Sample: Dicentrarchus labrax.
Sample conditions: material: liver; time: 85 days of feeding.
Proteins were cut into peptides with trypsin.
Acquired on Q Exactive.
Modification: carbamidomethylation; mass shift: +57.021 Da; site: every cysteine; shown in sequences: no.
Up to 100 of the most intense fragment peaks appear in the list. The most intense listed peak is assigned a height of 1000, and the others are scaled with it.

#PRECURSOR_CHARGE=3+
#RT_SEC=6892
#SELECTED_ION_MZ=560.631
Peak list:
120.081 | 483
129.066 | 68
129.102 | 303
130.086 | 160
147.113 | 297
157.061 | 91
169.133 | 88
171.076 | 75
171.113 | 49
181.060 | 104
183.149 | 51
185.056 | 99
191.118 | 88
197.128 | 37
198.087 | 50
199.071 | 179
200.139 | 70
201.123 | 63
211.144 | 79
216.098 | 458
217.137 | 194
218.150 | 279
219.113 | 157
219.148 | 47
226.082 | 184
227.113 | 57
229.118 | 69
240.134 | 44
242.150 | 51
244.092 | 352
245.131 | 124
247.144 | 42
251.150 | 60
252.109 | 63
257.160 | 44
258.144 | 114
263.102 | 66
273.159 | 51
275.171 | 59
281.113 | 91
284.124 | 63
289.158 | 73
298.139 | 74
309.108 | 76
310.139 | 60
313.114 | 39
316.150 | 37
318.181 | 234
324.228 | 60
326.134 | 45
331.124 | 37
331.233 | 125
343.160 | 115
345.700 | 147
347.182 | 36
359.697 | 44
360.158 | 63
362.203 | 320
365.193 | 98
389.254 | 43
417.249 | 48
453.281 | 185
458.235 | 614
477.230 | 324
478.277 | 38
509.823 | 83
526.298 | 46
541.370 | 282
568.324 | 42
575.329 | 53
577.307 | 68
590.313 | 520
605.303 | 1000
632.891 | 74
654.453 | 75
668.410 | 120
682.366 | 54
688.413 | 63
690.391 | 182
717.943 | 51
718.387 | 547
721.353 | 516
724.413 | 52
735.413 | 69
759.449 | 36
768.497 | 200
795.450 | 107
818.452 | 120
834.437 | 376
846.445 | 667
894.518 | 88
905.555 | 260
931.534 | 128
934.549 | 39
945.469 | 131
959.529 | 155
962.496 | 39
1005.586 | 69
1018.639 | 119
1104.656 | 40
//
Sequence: SRVDFLQLMIDSQK
Certainty: high
Modifications: none | Intensity explained: 59% | Backbone bonds with an ion: 10 of 13
Fragment matches:
| m/z | ion |
|---|---|
| 120.08 | immonium F |
| 129.10 | y1-18 |
| 130.09 | y1-17 |
| 147.11 | y1 |
| 198.09 | internal-SQ-18 |
| 201.12 | internal-ID-28 |
| 216.10 | internal-SQ |
| 217.14 | internal-LM-28 |
| 227.11 | b2-17 |
| 229.12 | internal-ID |
| 242.15 | internal-LQ |
| 245.13 | internal-LM |
| 257.16 | y2-18 |
| 258.14 | y2-17 |
| 263.10 | internal-DF |
| 275.17 | y2 |
| 298.14 | internal-IDS-18 |
| 313.11 | internal-DSQ-18 |
| 316.15 | internal-IDS |
| 331.12 | internal-DSQ |
| 359.70 | b6^2 |
| 360.16 | internal-MID |
| 362.20 | y3 |
| 458.24 | b4 |
| 477.23 | y4 |
| 577.31 | a5 |
| 590.31 | y5 |
| 605.30 | b5 |
| 690.39 | a6 |
| 718.39 | b6 |
| 721.35 | y6 |
| 818.45 | a7 |
| 834.44 | y7 |
| 846.45 | b7 |
| 931.53 | a8 |
| 945.47 | y8-17 |
| 959.53 | b8 |
| 962.50 | y8 |